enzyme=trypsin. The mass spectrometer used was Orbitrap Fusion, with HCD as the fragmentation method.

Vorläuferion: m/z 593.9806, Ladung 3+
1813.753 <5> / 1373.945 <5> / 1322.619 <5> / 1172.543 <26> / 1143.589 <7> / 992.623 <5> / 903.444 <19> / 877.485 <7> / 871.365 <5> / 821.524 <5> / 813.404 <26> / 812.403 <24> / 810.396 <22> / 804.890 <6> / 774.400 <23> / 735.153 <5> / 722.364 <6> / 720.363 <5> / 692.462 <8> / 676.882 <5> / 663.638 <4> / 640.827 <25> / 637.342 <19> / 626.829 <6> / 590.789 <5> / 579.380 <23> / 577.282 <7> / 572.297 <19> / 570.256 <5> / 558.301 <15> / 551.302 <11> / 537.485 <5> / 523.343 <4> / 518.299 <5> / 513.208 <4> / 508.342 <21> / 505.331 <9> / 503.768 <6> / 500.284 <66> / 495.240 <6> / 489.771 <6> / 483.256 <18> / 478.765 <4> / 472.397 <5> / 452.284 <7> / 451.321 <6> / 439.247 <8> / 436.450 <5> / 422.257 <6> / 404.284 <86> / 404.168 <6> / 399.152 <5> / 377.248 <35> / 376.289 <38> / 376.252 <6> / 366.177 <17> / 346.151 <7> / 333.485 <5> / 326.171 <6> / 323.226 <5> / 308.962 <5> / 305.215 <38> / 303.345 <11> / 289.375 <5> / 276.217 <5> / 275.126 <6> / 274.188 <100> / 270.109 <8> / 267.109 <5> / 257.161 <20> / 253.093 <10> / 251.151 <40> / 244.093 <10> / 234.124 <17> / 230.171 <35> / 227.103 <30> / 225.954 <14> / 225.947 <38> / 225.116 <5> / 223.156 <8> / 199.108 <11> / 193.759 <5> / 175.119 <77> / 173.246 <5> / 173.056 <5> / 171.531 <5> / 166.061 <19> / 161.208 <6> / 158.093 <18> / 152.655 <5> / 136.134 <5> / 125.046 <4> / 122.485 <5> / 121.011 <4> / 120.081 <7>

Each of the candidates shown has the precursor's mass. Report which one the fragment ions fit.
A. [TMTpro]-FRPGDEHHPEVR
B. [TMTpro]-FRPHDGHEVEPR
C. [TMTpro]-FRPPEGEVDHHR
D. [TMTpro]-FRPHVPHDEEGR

Pick A, [TMTpro]-FRPGDEHHPEVR.

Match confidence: almost certain
Assigned peaks: 175.119 = y1; 274.188 = y2; 500.284 = y4; 637.342 = y5; 774.400 = y6; 903.444 = y7; 1172.543 = y10; 452.284 = b1; 877.485 = b5; 439.247 = b5^2; 503.768 = b6^2; 1143.589 = b7; 572.297 = b7^2; 640.827 = b8^2; 158.093 = y1-NH3; 257.161 = y2-NH3; 483.256 = y4-NH3; 270.109 = internal PGD; 326.171 = internal PEV; 399.152 = internal PGDE; 404.168 = internal EHH; 120.081 = immonium F; 305.215 = whole tag